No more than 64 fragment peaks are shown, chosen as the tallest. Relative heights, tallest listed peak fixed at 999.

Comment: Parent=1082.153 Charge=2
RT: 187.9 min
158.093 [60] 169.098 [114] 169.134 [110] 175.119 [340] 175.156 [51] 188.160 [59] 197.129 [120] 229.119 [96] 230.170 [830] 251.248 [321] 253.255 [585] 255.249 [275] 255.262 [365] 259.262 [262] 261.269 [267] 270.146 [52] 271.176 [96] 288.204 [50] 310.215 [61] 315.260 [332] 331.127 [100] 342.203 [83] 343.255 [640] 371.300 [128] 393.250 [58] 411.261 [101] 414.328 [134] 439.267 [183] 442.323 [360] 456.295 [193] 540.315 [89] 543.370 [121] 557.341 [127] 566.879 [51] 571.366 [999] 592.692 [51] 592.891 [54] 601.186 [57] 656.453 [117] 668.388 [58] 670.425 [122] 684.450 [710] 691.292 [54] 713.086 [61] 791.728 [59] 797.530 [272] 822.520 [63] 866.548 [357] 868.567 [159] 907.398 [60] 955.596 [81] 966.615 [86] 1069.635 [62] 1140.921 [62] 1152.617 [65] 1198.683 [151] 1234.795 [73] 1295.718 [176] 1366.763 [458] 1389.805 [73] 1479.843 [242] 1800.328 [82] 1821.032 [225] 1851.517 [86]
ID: [TMT6plex]-LVELLASNEVPVITPALR
Confidence in the match: confident, 99%
Alternative assignments: none
Modified residues: a TMT 6/10/11-plex tag on the N-terminus
Calculated mass: 2162.2877 Da
Intensity explained: 71%
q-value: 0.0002
Observed mass: 2162.291 Da
Stretches of unproven order: P11-V12, P15-A16
Fragment ions: b3+ = 571.366; cleaved tag = 230.170; b4+ = 684.450; b1+ = 343.255; y13+ = 1366.763; b2+ = 442.323; y8+ = 866.548; y1+ = 175.119; a1+ = 315.260; b5+ = 797.530; y14+ = 1479.843; y17+ = 1821.032; y4+ = 456.295; y4-NH3+ = 439.267; y12+ = 1295.718; b6+ = 868.567; b9+ = 1198.683; a2+ = 414.328; y5+ = 557.341; y6+ = 670.425; a3+ = 543.370; internal VP = 197.129; a4+ = 656.453; internal PA = 169.098; internal VP-CO = 169.134; internal PVIT = 411.261; internal SNE = 331.127; internal VE = 229.119; y2-NH3+ = 271.176; y5-NH3+ = 540.315; internal VEL = 342.203; b7+ = 955.596; b8+ = 1069.635; internal PVI = 310.215; y1-NH3+ = 158.093; internal TPA = 270.146; y2+ = 288.204

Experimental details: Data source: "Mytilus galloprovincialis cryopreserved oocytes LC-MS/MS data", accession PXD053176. Sample: Mytilus galloprovincialis. Experimental condition: material: oocytes; multiplexed conditions: seawater control, DMSO 1.5 M, ethylene glycol 1.5 M, each cryoprotectant with flash freezing or monitored slow freezing; fraction: 7. Proteolytic enzyme: trypsin. What were the spectra measured on? LTQ Orbitrap Elite.